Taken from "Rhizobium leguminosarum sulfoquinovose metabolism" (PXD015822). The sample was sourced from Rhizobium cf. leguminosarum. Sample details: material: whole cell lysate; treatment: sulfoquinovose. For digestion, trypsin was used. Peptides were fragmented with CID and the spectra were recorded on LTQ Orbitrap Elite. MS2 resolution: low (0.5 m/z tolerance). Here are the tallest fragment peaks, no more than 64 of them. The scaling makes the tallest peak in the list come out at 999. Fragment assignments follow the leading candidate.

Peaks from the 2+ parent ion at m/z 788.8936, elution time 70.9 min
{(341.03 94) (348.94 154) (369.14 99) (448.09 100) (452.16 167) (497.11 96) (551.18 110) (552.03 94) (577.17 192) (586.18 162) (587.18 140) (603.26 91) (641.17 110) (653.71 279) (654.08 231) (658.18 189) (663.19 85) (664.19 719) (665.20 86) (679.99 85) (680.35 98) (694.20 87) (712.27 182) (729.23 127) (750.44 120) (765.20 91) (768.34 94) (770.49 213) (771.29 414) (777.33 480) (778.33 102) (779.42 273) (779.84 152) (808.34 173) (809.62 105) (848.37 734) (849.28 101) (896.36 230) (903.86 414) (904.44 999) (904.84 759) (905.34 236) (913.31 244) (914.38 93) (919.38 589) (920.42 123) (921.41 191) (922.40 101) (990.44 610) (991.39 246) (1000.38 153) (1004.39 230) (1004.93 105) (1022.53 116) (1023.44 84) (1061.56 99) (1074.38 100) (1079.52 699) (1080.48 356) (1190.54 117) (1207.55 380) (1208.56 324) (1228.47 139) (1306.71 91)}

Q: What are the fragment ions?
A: 348.94 y3, 448.09 y4, 577.17 y5, 664.19 y6, 777.33 y7, 848.37 y8, 919.38 y9, 990.44 y10, 587.18 b5, 658.18 b6, 729.23 b7, 913.31 b9, 1000.38 b10, 1228.47 b12, 641.17 b6-NH3, 712.27 b7-NH3, 896.36 b9-NH3, 779.84 precursor-H2O++, 665.20 y6 isotope, 778.33 y7 isotope, 849.28 y8 isotope, 914.38 b9 isotope, 920.42 y9 isotope, 991.39 y10 isotope

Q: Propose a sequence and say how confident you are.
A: TEENLAAALSEVSSR [almost certain]